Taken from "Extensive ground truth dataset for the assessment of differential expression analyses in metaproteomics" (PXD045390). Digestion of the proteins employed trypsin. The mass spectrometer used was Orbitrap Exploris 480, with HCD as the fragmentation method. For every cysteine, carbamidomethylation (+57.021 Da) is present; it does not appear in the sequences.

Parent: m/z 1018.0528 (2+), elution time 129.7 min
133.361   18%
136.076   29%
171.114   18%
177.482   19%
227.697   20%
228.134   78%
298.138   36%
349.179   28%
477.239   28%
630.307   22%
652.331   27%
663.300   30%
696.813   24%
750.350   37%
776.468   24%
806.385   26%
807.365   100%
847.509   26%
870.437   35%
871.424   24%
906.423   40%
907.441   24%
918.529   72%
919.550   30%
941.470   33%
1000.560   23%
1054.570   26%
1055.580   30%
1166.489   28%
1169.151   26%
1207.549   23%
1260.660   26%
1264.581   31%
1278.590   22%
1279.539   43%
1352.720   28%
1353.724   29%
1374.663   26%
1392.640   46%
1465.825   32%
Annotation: 136.076 imm(Y), 228.134 b3, 652.331 y6, 870.437 y8, 941.470 y9, 1054.570 y10, 1055.580 y10+i, 1352.720 y13, 1353.724 y13+i
Shortlist:
  GAVVGDALANLLAFAGYGVEK - 0.90
Formula: C93H147N23O28
Calculated mass: 2034.0786 Da
Cleavages seen: 6 of 20
Neutral mass: 2034.091 Da
Residues whose order the peaks leave open: G1-V3, V4-L8, A9-L11, F14-A15, G16-K21